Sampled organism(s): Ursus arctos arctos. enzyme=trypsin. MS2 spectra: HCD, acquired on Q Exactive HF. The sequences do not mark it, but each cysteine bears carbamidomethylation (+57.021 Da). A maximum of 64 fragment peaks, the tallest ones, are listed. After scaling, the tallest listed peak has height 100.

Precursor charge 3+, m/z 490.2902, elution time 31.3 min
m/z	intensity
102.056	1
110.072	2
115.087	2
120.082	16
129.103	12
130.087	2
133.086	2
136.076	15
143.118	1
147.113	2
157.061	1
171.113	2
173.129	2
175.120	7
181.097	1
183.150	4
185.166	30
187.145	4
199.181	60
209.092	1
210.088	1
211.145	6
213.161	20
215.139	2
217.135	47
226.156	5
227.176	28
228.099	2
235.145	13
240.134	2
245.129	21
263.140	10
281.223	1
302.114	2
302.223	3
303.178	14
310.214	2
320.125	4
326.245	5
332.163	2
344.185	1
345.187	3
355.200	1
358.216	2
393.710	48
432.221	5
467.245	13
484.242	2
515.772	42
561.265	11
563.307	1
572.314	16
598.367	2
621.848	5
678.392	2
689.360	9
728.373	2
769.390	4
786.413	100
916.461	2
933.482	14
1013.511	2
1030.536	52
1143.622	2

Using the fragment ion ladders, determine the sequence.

The precursor, m/z 490.2902 with charge state 3+, has neutral mass 1467.849 Da.

Take water plus a proton (19.018) as the start and read the y series from the C-terminus:
y1 175.120: +156.102 = R
y2 303.178: +128.058 = Q
y3 432.221: +129.043 = E
y4 561.265: +129.044 = E
y5 689.360: +128.095 = K
y6 786.413: +97.053 = P
y7 933.482: +147.069 = F
y8 1030.536: +97.054 = P
y9 1143.622: +113.086 = L/I
Mass difference, last y ion to MH+: 325.23 = a gap (residues unknown)

b ladder, starting at 1.007 for a proton, read from the N-terminus:
b2 227.176: +226.169 = a gap consistent with L/I + L/I
b3 326.245: +99.069 = V

From these steps alone: [gap 226.169]VLPFPKEEQR. Each L may be isoleucine.

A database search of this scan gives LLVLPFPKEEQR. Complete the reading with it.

Gap 226.169 -> LL (226.168)
Peptide mass: 1467.845 Da (calculated).

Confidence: very strong, 99%
Matched peaks: y1 175.120; y2 303.178; y3 432.221; y4 561.265; y5 689.360; y5^2 345.187; y6 786.413; y6^2 393.710; y7 933.482; y7^2 467.245; y8 1030.536; y8^2 515.772; y9 1143.622; y9^2 572.314; y10^2 621.848; y11^2 678.392; b2 227.176; b3 326.245; y6-NH3 769.390; y7-NH3 916.461; y8-NH3 1013.511; y9-H2O^2 563.307; a2 199.181; int(LP-CO) 183.150; int(LV-CO) 185.166; int(LP) 211.145; int(LV) 213.161; int(PF-CO) 217.135; int(PK) 226.156; int(PF) 245.129; int(VLP) 310.214; int(PKE) 355.200; int(LPF) 358.216; int(PKEE) 484.242; imm(E) 102.056; imm(F) 120.082